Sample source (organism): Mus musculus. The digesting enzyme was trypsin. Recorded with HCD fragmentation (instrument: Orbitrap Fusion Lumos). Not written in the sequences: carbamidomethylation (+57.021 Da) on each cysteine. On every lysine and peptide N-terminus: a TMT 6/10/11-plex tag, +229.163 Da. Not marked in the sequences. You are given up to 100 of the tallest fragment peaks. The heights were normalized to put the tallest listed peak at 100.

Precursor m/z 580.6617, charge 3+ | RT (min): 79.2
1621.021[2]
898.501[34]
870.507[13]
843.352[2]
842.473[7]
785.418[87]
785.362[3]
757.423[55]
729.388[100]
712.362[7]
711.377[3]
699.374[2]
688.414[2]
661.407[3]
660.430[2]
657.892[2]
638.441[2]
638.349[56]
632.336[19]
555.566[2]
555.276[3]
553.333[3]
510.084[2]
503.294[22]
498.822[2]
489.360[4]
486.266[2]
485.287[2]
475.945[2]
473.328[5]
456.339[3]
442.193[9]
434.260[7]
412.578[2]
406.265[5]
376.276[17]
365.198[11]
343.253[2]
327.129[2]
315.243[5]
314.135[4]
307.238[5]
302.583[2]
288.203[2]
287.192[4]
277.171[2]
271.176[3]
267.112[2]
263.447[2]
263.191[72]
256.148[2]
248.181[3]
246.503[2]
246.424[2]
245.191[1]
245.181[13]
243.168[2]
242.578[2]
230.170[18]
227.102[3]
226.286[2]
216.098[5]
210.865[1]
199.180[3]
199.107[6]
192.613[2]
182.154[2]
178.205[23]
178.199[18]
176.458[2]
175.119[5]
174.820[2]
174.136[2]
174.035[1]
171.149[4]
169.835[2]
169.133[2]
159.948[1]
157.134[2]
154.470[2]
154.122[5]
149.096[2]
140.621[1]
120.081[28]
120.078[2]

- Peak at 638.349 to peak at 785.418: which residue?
  Difference 147.069, in line with phenylalanine (F) (residue mass 147.068).

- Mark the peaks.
  m/z 175.119: y1 +R
m/z 288.203: y2 +I
m/z 503.294: y4 +SQ
m/z 632.336: y5 +E
m/z 729.388: y6 +P
m/z 365.198: y6++
m/z 842.473: y7 +L
m/z 287.192: b1 +G
m/z 434.260: b2 +F
m/z 638.349: b4 +FG
m/z 785.418: b5 +F
m/z 898.501: b6 +L
m/z 271.176: y2-NH3
m/z 485.287: y4-H2O
m/z 486.266: y4-NH3
m/z 711.377: y6-H2O
m/z 712.362: y6-NH3
m/z 406.265: a2
m/z 553.333: a3
m/z 757.423: a5
m/z 870.507: a6
m/z 199.107: internal PE-CO
m/z 216.098: internal SQ
m/z 227.102: internal PE
m/z 314.135: internal PES
m/z 442.193: internal PESQ
m/z 555.276: internal PESQI
m/z 120.081: immonium F
m/z 230.170: cleaved tag

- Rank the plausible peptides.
  GFFGFLLPESQIR - near certain

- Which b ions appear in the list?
  b1, b2, b4, b5 and b6.